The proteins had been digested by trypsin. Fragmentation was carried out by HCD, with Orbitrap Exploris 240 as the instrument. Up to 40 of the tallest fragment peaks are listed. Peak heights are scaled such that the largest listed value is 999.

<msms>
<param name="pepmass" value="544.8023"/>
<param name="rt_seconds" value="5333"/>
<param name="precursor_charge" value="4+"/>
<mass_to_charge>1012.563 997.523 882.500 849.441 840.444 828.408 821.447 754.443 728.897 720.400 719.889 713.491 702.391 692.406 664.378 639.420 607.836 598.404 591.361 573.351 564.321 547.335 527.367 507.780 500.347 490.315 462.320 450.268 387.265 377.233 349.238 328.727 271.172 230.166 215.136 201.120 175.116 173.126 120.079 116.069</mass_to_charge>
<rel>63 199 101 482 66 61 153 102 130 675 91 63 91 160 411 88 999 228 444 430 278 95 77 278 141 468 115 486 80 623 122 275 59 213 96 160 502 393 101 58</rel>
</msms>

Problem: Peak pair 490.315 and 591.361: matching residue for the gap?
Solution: The residue matching the gap of 101.046 is threonine (T), residue mass 101.048.

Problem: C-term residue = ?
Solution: It is arginine (R).

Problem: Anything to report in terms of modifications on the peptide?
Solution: Yes. The peptide carries the following: a TMT 6/10/11-plex tag on the N-terminus.

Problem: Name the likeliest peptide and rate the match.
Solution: (+229.16)-FLTEELSLDQDRIVIR
Confidence: high, 99%

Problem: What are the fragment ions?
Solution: 607.836 is y10^2+, 720.400 is b4, 377.233 is b1, 175.116 is y1, 450.268 is y7^2+, 849.441 is b5, 490.315 is b2, 591.361 is b3, 573.351 is b3-H2O, 664.378 is y11^2+, 173.126 is internal LS-CO, 564.321 is y9^2+, 507.780 is y8^2+, 328.727 is y5^2+, 230.166 is whole tag, 997.523 is y8-NH3, 201.120 is internal LS, 692.406 is a4, 821.447 is a5, 500.347 is y4, 728.897 is y12^2+, 349.238 is a1, 462.320 is a2, 754.443 is y6-NH3, 882.500 is y7-NH3, 120.079 is F immonium, 215.136 is internal LT, 702.391 is b4-H2O, 719.889 is y12-H2O^2+, 639.420 is y5-NH3, 387.265 is y3, 271.172 is y2-NH3

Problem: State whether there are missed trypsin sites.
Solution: 1, after R12.

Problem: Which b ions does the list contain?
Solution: b1, b2, b3, b4 and b5.

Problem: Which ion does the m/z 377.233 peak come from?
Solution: m/z: 377.233 | Ion: b1 | Description: the first residue (F), charge 1+

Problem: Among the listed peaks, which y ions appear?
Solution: y1, y3, y4, y5, y7, y8, y9, y10, y11 and y12.